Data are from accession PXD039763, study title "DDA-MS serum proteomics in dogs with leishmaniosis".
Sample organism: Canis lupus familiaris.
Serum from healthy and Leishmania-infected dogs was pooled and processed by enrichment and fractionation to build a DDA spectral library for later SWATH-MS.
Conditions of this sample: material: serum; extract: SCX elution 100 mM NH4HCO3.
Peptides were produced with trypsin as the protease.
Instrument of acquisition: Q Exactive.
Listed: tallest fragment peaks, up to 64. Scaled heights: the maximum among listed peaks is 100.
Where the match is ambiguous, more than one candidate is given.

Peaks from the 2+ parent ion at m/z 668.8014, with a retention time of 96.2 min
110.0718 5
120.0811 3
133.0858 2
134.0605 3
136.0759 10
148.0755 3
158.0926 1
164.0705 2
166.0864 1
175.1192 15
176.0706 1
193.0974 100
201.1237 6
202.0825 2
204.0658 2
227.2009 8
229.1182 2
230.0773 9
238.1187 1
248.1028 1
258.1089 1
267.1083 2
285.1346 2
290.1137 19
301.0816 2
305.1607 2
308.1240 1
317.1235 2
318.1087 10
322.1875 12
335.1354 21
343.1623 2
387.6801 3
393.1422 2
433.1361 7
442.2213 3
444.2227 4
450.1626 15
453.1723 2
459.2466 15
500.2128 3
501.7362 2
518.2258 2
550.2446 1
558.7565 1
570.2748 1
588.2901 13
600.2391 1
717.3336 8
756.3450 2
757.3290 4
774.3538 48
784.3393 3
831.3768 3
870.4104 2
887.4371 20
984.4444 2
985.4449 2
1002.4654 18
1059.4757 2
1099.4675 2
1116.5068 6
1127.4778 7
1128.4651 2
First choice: [Carbamidomethyl]-YNDLGEEHFR
Conf.: possible
Interpreted peaks: imm(H) at 110.0718 | imm(F) at 120.0811 | imm(Y) at 136.0759 | y1-17 at 158.0926 | y1 at 175.1192 | a1 at 193.0974 | int DL-28 at 201.1237 | int ND-28 at 202.0825 | int DL at 229.1182 | int ND at 230.0773 | int EH at 267.1083 | int HF at 285.1346 | y2-17 at 305.1607 | b2-18 at 317.1235 | b2-17 at 318.1087 | y2 at 322.1875 | b2 at 335.1354 | int NDL at 343.1623 | y6(2+) at 387.6801 | b3-17 at 433.1361 | y3-17 at 442.2213 | y7(2+) at 444.2227 | b3 at 450.1626 | int GEEH at 453.1723 | y3 at 459.2466 | y8(2+) at 501.7362 | y9-17(2+) at 550.2446 | y9(2+) at 558.7565 | y4-18 at 570.2748 | y4 at 588.2901 | y5 at 717.3336 | y6-18 at 756.3450 | y6-17 at 757.3290 | y6 at 774.3538 | y7-17 at 870.4104 | y7 at 887.4371 | y8-17 at 985.4449 | y8 at 1002.4654 | y9 at 1116.5068